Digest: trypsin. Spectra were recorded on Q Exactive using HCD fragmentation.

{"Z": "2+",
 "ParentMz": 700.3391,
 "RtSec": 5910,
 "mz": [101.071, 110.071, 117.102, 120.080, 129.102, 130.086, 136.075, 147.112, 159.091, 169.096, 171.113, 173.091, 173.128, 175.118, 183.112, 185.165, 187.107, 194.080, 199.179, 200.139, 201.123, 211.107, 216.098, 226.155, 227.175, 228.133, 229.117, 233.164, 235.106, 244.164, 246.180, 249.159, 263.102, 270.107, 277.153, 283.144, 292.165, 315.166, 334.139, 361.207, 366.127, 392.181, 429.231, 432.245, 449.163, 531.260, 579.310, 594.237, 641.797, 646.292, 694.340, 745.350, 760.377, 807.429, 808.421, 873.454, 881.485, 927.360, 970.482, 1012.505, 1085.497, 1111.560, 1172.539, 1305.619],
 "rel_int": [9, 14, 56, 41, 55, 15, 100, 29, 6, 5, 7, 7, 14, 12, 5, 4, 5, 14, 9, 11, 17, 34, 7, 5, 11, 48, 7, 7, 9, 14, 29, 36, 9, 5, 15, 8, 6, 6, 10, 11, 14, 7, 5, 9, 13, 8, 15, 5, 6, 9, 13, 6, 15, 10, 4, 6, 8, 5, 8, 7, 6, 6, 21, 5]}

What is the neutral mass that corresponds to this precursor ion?
Taking the proton mass 1.00728 off the m/z and then multiplying by 2 gives 1398.664 Da.

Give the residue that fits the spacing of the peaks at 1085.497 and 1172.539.
The gap is 87.042, which matches serine (S), residue mass 87.032.

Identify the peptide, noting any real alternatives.
1. VQSDYLDFADVK 99%

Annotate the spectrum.
147.112 (y1 +K), 246.180 (y2 +V), 361.207 (y3 +D), 432.245 (y4 +A), 579.310 (y5 +F), 694.340 (y6 +D), 807.429 (y7 +L), 970.482 (y8 +Y), 1085.497 (y9 +D), 1172.539 (y10 +S), 228.133 (b2 +VQ), 315.166 (b3 +S), 129.102 (y1-H2O), 130.086 (y1-NH3), 641.797 (y11-H2O++), 211.107 (b2-NH3), 200.139 (a2), 201.123 (int(LD-CO)), 216.098 (int(QS)), 229.117 (int(LD)), 235.106 (int(DF-CO)), 249.159 (int(YL-CO)), 263.102 (int(DF)), 277.153 (int(YL)), 334.139 (int(DFA)), 366.127 (int(SDY)), 392.181 (int(DYL)), 449.163 (int(DFAD)), 101.071 (immonium Q), 120.080 (immonium F), 136.075 (immonium Y)

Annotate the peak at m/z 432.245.
m/z 432.245 is identified as y4, representing the last 4 residues (ADVK), charge 1+.